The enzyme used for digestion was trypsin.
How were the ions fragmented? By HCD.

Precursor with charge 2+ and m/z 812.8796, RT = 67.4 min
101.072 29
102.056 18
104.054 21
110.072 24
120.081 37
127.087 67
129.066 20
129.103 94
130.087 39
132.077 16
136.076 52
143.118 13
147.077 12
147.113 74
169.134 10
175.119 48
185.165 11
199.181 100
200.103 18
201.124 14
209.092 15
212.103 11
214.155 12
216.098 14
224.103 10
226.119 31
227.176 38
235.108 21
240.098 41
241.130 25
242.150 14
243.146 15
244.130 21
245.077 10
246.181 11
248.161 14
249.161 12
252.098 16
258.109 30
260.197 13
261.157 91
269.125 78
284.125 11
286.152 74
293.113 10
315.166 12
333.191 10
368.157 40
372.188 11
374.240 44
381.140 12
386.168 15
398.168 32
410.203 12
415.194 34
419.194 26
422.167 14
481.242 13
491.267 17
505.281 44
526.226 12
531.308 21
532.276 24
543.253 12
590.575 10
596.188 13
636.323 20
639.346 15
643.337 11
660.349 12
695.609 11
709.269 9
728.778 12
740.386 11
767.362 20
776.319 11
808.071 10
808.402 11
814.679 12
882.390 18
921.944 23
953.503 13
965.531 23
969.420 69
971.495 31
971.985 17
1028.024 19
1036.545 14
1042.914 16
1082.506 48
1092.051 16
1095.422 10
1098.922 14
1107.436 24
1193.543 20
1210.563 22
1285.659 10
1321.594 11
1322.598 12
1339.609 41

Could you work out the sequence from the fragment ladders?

The precursor is at m/z 812.8796, its charge is 2+, and its neutral mass is 1623.745 Da.

Stepping through the y ions from the C-terminus, beginning from water plus a proton (19.018):
y1 147.113: +128.095 = K
y2 261.157: +114.044 = N
y3 374.240: +113.083 = L/I
y4 505.281: +131.041 = M
y5 636.323: +131.042 = M
y6 767.362: +131.039 = M
y7 882.390: +115.028 = D
y8 969.420: +87.030 = S
y9 1082.506: +113.086 = L/I
y10 1210.563: +128.057 = Q
y11 1339.609: +129.046 = E
Gap from the last y ion to MH+: 285.14 = possibly E + R, or V + W (order not shown)

The b ladder begins at 1.007 (a proton) and is read from the N-terminus:
b2 286.152: +285.145 = possibly E + R, or V + W (order not shown)
b3 415.194: +129.042 = E
b4 543.253: +128.059 = Q

Partial sequence: [285.145]EQLSDMMMLNK. Read L as L or I.

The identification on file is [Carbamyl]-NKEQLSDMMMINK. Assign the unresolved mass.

285.145 Da is [Carbamyl]-NK, whose residues add up to 285.144.
The whole peptide comes to 1623.742 Da, against 1623.745 measured.

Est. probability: 0.99
Assigned peaks:
- 147.113: y1
- 261.157: y2
- 374.240: y3
- 505.281: y4
- 636.323: y5
- 767.362: y6
- 882.390: y7
- 969.420: y8
- 1082.506: y9
- 1210.563: y10
- 1339.609: y11
- 286.152: b2
- 415.194: b3
- 543.253: b4
- 372.188: b6++
- 129.103: y1-H2O
- 130.087: y1-NH3
- 243.146: y2-H2O
- 244.130: y2-NH3
- 1193.543: y10-NH3
- 1321.594: y11-H2O
- 269.125: b2-NH3
- 398.168: b3-NH3
- 526.226: b4-NH3
- 101.072: immonium Q
- 102.056: immonium E
- 104.054: immonium M
- 1322.598: y11-H2O 13C